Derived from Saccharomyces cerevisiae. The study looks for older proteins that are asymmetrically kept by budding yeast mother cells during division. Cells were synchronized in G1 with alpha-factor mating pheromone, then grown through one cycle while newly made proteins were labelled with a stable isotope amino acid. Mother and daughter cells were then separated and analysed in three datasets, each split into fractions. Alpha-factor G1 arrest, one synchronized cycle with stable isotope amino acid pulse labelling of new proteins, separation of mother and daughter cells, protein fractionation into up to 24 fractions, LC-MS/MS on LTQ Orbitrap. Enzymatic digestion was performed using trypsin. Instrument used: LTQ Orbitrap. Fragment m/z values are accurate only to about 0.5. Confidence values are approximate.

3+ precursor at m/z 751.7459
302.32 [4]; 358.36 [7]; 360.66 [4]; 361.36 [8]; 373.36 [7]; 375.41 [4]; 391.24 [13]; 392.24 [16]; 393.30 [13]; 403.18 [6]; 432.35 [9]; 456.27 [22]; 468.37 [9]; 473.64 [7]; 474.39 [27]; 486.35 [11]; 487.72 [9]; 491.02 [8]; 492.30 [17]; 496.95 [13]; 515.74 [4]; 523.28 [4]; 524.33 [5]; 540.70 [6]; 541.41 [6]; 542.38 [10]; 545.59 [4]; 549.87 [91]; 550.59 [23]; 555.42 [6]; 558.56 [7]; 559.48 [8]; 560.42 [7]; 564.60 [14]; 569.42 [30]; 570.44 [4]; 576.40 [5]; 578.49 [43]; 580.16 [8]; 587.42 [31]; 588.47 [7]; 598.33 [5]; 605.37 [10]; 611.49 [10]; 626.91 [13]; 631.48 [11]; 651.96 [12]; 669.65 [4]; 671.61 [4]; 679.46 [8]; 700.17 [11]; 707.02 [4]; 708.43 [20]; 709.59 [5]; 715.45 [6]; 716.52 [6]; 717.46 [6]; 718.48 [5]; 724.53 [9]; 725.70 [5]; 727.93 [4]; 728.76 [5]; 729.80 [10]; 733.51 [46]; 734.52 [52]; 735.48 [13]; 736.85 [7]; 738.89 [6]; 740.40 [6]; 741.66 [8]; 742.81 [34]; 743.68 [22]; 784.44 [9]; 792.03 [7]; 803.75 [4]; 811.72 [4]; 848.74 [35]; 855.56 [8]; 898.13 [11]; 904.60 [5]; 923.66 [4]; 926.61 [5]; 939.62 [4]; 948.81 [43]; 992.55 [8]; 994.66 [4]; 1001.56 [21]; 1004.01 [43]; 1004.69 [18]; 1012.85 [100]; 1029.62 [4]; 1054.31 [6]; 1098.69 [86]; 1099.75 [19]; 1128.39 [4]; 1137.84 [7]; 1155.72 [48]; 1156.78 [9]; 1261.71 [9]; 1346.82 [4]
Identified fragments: 358.36 b3; 491.02 y14^3; 496.95 b9^2; 549.87 y11^2; 569.42 b10-18^2; 576.40 y6; 578.49 b10^2; 626.91 b11^2; 631.48 y12^2; 671.61 b6; 700.17 y13^2; 784.44 b7; 792.03 y15^2; 848.74 y16^2; 855.56 b8; 898.13 y17^2; 904.60 y9; 948.81 y18^2; 992.55 b9; 1001.56 y10; 1004.01 b19^2; 1012.85 y19^2; 1054.31 b20^2; 1098.69 y11; 1099.75 y11 isotope; 1155.72 b10; 1156.78 b10 isotope; 1261.71 y12
Call: TKQTVIIAHYPPTVQAGEATK
Estimated probability: 0.99
Elemental formula: C101H165N27O31
Calculated mass: 2252.2165 Da
Precursor mass error: -0.3 ppm
Bonds covered: 14 of 20
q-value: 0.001
Protein: Profilin (PFY1, P07274)
Organism: Saccharomyces cerevisiae
Neutral mass: 2252.216 Da